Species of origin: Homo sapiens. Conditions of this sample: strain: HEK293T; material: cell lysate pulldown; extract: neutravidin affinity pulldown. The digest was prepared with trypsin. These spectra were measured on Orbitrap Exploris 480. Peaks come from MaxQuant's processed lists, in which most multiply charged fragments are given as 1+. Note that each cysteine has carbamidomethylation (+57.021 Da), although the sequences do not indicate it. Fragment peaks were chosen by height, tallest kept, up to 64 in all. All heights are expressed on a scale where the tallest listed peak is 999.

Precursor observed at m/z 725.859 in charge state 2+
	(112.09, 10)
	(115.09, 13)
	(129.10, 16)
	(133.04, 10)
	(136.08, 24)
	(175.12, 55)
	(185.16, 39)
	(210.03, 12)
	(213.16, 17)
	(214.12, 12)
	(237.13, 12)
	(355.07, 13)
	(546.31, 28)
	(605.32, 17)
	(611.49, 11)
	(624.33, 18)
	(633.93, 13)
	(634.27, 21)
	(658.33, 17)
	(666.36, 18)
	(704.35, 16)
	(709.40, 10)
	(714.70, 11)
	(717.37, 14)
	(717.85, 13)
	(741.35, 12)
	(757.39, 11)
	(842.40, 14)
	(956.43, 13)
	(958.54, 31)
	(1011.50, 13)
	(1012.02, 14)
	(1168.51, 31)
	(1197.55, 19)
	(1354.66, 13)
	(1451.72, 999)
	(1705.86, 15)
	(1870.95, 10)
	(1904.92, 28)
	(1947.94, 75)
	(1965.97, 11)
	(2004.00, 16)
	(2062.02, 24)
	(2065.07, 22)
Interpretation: [+26.0157]-ARLECEINTYR 0.35
Interpreted peaks: 175.12 -> y1 | 666.36 -> y5 | 1197.55 -> y9 | 237.13 -> b2-NH3 | 112.09 -> imm R-NH3 | 133.04 -> imm C(cam) | 136.08 -> imm Y